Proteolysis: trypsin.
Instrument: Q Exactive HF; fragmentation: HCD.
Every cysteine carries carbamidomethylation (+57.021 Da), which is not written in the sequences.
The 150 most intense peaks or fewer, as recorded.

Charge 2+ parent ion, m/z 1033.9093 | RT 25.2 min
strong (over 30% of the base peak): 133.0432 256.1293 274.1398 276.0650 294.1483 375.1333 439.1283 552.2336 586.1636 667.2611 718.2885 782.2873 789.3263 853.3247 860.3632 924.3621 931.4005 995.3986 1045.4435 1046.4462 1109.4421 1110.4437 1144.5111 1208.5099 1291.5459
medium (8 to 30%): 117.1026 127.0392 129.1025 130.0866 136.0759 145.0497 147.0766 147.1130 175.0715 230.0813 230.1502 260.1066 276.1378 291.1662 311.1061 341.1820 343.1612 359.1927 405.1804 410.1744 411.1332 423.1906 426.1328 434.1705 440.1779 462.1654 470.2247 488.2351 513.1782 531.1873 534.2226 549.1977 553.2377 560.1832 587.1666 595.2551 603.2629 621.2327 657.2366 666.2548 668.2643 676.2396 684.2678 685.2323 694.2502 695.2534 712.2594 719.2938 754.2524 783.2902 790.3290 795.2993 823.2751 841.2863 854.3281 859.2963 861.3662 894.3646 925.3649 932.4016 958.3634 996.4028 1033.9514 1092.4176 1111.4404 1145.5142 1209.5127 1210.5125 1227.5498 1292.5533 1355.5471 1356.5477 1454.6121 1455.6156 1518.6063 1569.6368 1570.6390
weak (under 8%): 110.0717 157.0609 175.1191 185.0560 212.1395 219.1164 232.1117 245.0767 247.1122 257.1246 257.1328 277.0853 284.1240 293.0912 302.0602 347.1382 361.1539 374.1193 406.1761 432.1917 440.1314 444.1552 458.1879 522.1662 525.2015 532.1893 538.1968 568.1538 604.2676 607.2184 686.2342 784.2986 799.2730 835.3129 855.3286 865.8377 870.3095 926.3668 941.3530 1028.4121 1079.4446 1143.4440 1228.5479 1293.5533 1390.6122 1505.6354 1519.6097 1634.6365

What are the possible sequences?
SSVCDYM(ox)VNAAADDEEM(ox)K (confident)

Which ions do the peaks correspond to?
y1-H2O = 129.10; y1-NH3 = 130.09; imm C(cam) = 133.04; imm Y = 136.08; a2 = 147.08; y1 = 147.11; b2-H2O = 157.06; b2 = 175.07; internal M(ox)V-CO = 219.12; y2-CH4SO = 230.15; internal VC-CO = 232.11; internal DE = 245.08; internal M(ox)V = 247.11; b3-H2O = 256.13; internal NAA = 257.12; b3-H2O M+1 = 257.13; internal VC = 260.11; b3 = 274.14; internal CD = 276.07; y2-H2O = 276.14; internal EM(ox) = 277.09; y2 = 294.15; internal YM(ox) = 311.11; internal SVC = 347.14; y3-CH4SO = 359.19; internal M(ox)VN = 361.15; internal DEE = 374.12; internal VCD = 375.13; y3-H2O = 405.18; a4 = 406.18; internal YM(ox)V = 410.17; y3 = 423.19; internal DYM(ox) = 426.13; internal M(ox)VNA = 432.19; b4 = 434.17; internal CDY = 439.13; internal CDY M+1 = 440.13; internal SVCD = 462.17; y4-CH4SO = 488.24; internal DYM(ox)V = 525.20; b5-H2O = 531.19; b5-H2O M+1 = 532.19; y4-H2O = 534.22; internal VCDY = 538.20; b5 = 549.20; y4 = 552.23; y4 M+1 = 553.24; internal CDYM(ox) = 586.16; internal CDYM(ox) M+1 = 587.17; y5-CH4SO = 603.26; y5-CH4SO M+1 = 604.27; y5 = 667.26; y5 M+1 = 668.26; a6 = 684.27; b6-H2O = 694.25; b6-H2O M+1 = 695.25; b6 = 712.26; y6-CH4SO = 718.29; y6-CH4SO M+1 = 719.29; y6 = 782.29; y6 M+1 = 783.29; y6 M+2 = 784.30; y7-CH4SO = 789.33; y7-CH4SO M+1 = 790.33; b7-CH4SO = 795.30; y7-H2O = 835.31; b7-H2O = 841.29; y7 = 853.32; y7 M+1 = 854.33; y7 M+2 = 855.33; b7 = 859.30; y8-CH4SO = 860.36; y8-CH4SO M+1 = 861.37; b8-CH4SO = 894.36; y8 = 924.36; y8 M+1 = 925.36; y8 M+2 = 926.37; y9-CH4SO = 931.40; y9-CH4SO M+1 = 932.40; b8 = 958.36; y9 = 995.40; y9 M+1 = 996.40; y10-CH4SO = 1045.44; y10-CH4SO M+1 = 1046.45; b10-CH4SO = 1079.44; y10-NH3 = 1092.42; y10 = 1109.44; y10 M+1 = 1110.44; y10 M+2 = 1111.44; b10 = 1143.44; y11-CH4SO = 1144.51; y11-CH4SO M+1 = 1145.51; y11 = 1208.51; y11 M+1 = 1209.51; y11 M+2 = 1210.51; y12-CH4SO = 1291.55; y12-CH4SO M+1 = 1292.55; y12-CH4SO M+2 = 1293.55; y12 = 1355.55; y12 M+1 = 1356.55; y13-CH4SO = 1454.61; y13-CH4SO M+1 = 1455.62; y13 = 1518.61; y13 M+1 = 1519.61; y14-CH4SO = 1569.64; y14-CH4SO M+1 = 1570.64

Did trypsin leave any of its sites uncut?
Count: 0.

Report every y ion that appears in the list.
y1, y2, y3, y4, y5, y6, y7, y8, y9, y10, y11, y12 and y13.